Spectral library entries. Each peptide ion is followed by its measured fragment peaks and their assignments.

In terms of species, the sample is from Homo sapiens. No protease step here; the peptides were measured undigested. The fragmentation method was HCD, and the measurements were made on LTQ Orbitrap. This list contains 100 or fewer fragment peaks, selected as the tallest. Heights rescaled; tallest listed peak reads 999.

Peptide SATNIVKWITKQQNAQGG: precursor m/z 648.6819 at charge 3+
110.071 184
116.070 300
120.080 452
129.065 103
129.102 999
130.065 119
131.081 584 a2
133.060 598 y2
133.085 106
136.075 542
155.081 160
159.076 467 b2
159.091 208 W immonium
169.060 114
173.091 88
183.148 181
185.164 168
186.087 90
186.123 117
187.107 94
201.122 136
211.143 134
213.159 97
215.138 101
216.097 245
226.154 166
228.133 118
243.107 242 y3-H2O
244.091 279 y3-NH3
261.119 131 y3
297.119 114
314.145 102 y4-H2O
329.181 165 internal TNI
356.155 165 b4-H2O
374.165 212 b4
390.277 88
391.281 396
392.217 151
408.288 173
409.291 297
426.298 106
427.301 202
445.276 95
445.313 286
459.256 124 a5
463.287 169
463.323 240
464.262 92
481.261 187
481.298 148
481.335 94
482.272 124
487.250 261 b5
529.003 240
558.345 481
560.034 89
568.306 107 b6-H2O
568.348 215
570.299 94
576.354 662
577.636 107
586.321 114 b6
594.367 345
595.362 145
603.059 91
612.380 543
613.314 117
627.964 93
630.329 181
630.394 483
631.319 220
631.380 226
635.696 88
671.351 164 y12-NH3++
673.388 222
749.923 153 b13++
771.940 95
799.411 103
806.942 133 b14++
815.388 102
834.453 90 y15-NH3++
842.397 135
842.467 101 b15++
842.963 190 y15++
866.427 139
882.485 97 b8-H2O
885.425 135
893.480 100 y16++
900.489 315 b8
914.428 117 y9-NH3
930.499 91
931.459 159 y9
987.530 97
1013.575 248 b9
1081.569 91
1083.602 107
1098.590 104
1197.677 97
1219.427 89
1220.420 101
Conf.: confident, 99%

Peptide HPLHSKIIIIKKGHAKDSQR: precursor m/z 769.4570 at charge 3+
110.071 48 H immonium
129.102 63
141.101 18
143.117 20
171.112 22
235.117 82 b2
240.016 17
284.538 16
319.123 16
330.190 37 b3-H2O
348.199 15 b3
390.208 39 y3
446.067 16
454.774 16 b8-H2O++
460.737 22
469.250 35
503.243 16
510.063 16
511.761 16
513.773 17 y9++
520.323 22 b9++
520.536 17
524.765 92
527.296 18
546.286 46
560.283 78
577.823 23 y10++
588.793 21
589.294 21
592.959 15
609.498 15
610.273 17
615.668 17
617.306 18
617.804 22
626.310 27
626.781 19
627.838 17
635.297 82
654.060 30
655.252 17
674.817 37
675.311 128
675.676 16
683.824 999
690.717 16
691.035 18
691.330 16
702.758 16
704.369 26 y6
712.020 15
714.091 15
715.048 16
719.340 17
723.091 56
723.766 84 y19+++
731.423 19
731.959 23
734.316 18
739.364 17
754.371 27
756.374 16
760.199 17
760.410 21
760.847 19
763.373 23
763.448 162 parent-H2O+++
792.412 20
805.527 19
830.270 23
831.910 16
847.769 16
876.454 17
898.446 78 y8
911.546 16 y16++
951.477 19
980.077 69 y17++
1026.539 40 y9
1036.619 52 y18++
1044.479 21
1048.521 18
1085.150 42 y19++
1090.568 27
1154.626 23 y10
1172.545 33
1196.286 17
1222.318 17
1269.587 130
1271.576 16
1366.640 42
1421.959 15
1429.595 16
1499.049 17
1519.303 17
1523.233 17
1571.734 17
1797.471 18
1841.583 20
1943.698 21
1946.295 18
Conf.: confident, 99%

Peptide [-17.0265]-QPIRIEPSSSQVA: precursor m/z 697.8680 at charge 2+
110.071 52
115.086 33
120.080 136
129.102 180
133.085 32
136.075 181
149.044 29
157.096 36 internal PS-CO
167.054 47
167.081 32 internal PS-H2O
175.070 28 internal SS
185.091 71 internal PS
185.164 38
189.123 129 y2
190.050 28
199.107 29 internal EP-CO
201.122 32
211.143 28 internal PI
215.138 29
216.097 87 internal SQ
221.083 88
225.042 83
226.117 31
227.101 33 internal EP
236.101 34
239.094 123
254.113 60 internal PSS-H2O
265.105 43
272.123 33 internal PSS
294.180 30 a3
295.102 127
299.060 95
299.169 36 y3-H2O
303.128 33 internal SSQ
315.165 28 internal SQV
323.133 64
341.144 33
358.171 32
360.705 27 b6++
362.095 27
369.120 74
376.180 51
451.192 29
453.114 84
469.202 69
473.176 132
478.276 40 b4
486.291 86
487.213 117 internal PSSSQ
487.257 32 b9-H2O++
521.769 30
524.932 35
528.193 39
530.217 76
530.279 46
575.329 48
584.346 83
586.280 61 internal PSSSQV
591.358 104 b5
625.362 41
625.613 32
653.342 54 b12++
654.427 43
670.064 28
675.330 94 y7
679.265 83
680.279 102
683.689 43
688.938 37
689.361 32
689.437 40
691.449 35
692.404 88 a6
693.026 69
719.358 27
720.401 999 b6
724.419 36
724.749 31
729.694 29
743.185 28
751.484 51
751.784 27
754.786 27
795.451 36
828.132 30
831.410 31
833.487 28
855.433 32
886.473 57 b8-H2O
904.487 204 b8
963.511 35
973.508 94 b9-H2O
991.515 170 b9
1050.557 42 a10
1060.536 116 b10-H2O
1078.547 180 b10
1095.576 32
1178.612 149 a11
1188.595 27 b11-H2O
1206.606 663 b11
Conf.: confident, 99%